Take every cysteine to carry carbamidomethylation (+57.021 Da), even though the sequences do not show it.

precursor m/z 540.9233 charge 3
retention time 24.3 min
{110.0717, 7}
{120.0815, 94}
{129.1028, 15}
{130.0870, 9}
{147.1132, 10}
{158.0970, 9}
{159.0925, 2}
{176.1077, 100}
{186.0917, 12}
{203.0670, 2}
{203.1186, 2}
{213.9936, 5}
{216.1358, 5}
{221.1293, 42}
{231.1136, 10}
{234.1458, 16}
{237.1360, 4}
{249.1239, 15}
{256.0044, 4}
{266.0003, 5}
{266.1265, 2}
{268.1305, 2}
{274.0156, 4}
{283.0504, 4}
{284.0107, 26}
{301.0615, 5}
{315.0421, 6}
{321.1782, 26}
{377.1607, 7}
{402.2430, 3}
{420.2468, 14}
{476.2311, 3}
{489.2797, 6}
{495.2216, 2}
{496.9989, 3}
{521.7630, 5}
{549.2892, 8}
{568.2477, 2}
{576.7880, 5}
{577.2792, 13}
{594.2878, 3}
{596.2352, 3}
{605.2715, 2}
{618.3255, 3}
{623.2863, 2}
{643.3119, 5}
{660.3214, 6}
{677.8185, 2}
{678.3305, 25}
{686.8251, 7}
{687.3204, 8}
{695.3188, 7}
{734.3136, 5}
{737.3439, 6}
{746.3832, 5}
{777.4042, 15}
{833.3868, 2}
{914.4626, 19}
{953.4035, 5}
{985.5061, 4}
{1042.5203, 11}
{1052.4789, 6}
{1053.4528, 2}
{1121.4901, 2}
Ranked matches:
  FTSDQGAHVEEVSSK [almost certain]
Modified residues: none
Monoisotopic mass: 1619.7427 Da
Protein: Steryl-sulfatase (STS, P08842)
Position in protein: 339-353
Protein's organism: Homo sapiens
Measured neutral mass: 1619.748 Da
Order taken from the database: D4-Q5
Fragment matches:
110.0717 imm H
120.0815 imm F
129.1028 y1-H2O
130.0870 y1-NH3
147.1132 y1
203.0670 int. SD
216.1358 y2-H2O
221.1293 a2
231.1136 b2-H2O
234.1458 y2
237.1360 int. HV
249.1239 b2
266.1265 int. GAH
321.1782 y3
420.2468 y4
495.2216 int. HVEE
521.7630 y10^2
549.2892 y5
576.7880 y11-H2O^2
577.2792 y11-NH3^2
643.3119 y12^2
660.3214 y6-H2O
677.8185 y13-H2O^2
678.3305 y6
686.8251 y13^2
687.3204 y13^2 M+1
737.3439 y14^2
777.4042 y7
914.4626 y8
985.5061 y9
1042.5203 y10

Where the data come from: Sample species: Homo sapiens. The spectra were recorded with HCD fragmentation.